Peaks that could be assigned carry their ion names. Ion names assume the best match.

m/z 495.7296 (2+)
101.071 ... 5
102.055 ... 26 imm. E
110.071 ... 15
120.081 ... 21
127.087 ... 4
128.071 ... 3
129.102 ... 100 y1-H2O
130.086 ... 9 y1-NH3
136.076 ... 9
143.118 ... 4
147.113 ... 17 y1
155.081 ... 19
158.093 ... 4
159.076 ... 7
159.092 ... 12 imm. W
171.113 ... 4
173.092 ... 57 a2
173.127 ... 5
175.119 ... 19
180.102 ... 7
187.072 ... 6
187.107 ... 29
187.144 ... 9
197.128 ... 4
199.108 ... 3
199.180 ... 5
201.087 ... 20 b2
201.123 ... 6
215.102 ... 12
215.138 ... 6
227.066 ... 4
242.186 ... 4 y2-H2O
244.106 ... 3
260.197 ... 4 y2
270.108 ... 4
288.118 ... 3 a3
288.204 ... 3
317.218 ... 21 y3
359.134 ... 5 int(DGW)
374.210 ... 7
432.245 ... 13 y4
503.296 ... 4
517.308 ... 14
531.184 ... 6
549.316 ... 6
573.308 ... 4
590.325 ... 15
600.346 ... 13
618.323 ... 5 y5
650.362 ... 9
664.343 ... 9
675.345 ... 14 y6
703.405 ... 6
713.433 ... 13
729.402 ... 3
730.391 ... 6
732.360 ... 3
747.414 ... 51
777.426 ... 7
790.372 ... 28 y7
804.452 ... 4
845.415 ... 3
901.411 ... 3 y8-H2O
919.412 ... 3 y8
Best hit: AEDGWDGIK 99%
Modified residues: none | Monoisotopic mass: 989.4454 Da | Mass error: -0.8 ppm | Matched intensity: 46% | Backbone bonds with an ion: 8 of 8 | Observed mass: 989.445 Da

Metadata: Species sampled: Drosophila melanogaster. Cleavage enzyme: trypsin. Peptides were fragmented with HCD and the spectra were recorded on Q Exactive.